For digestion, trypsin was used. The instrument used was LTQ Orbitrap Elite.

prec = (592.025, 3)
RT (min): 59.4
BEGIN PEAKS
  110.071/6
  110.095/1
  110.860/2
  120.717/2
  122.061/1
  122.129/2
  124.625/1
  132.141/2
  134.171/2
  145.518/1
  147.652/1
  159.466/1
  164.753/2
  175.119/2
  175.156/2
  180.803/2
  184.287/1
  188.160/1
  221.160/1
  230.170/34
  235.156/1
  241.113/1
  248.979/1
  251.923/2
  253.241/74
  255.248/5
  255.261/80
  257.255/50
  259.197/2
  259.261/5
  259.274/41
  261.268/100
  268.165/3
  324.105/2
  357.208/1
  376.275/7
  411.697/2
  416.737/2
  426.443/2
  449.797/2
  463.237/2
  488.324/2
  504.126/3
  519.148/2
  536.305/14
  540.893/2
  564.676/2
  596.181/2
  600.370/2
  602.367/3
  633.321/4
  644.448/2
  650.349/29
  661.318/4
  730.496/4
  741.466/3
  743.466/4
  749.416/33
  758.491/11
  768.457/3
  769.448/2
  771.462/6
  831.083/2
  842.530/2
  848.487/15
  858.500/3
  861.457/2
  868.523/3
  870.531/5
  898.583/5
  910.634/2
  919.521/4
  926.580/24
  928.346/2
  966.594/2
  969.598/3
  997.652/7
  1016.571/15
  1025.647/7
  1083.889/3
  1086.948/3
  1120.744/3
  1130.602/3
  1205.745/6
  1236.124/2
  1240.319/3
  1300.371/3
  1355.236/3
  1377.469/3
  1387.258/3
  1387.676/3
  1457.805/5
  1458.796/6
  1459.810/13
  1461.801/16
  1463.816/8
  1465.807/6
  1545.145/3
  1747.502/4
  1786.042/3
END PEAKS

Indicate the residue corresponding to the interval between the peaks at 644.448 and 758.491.
Taking the difference yields 114.043, in agreement with asparagine (N), residue mass 114.043.

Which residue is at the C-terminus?
Lysine (K).

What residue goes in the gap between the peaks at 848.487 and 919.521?
The difference is 71.034, which corresponds to alanine (A), residue mass 71.037.

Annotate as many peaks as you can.
376.275 → y1 +K(tmt)
536.305 → y2 +C(cam)
650.349 → y3 +N
749.416 → y4 +V
848.487 → y5 +V
919.521 → y6 +A
1016.571 → y7 +P
644.448 → b2 +(tmt)-GK(tmt)
758.491 → b3 +N
926.580 → b5 +PA
1025.647 → b6 +V
633.321 → y3-NH3
741.466 → b3-NH3
259.197 → a1
730.496 → a3
898.583 → a5
997.652 → a6
268.165 → int. PAV
230.170 → tag ion

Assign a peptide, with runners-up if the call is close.
(tmt)-GK(tmt)NPAVVNC(cam)K(tmt)
Estimated confidence: almost certain, 99%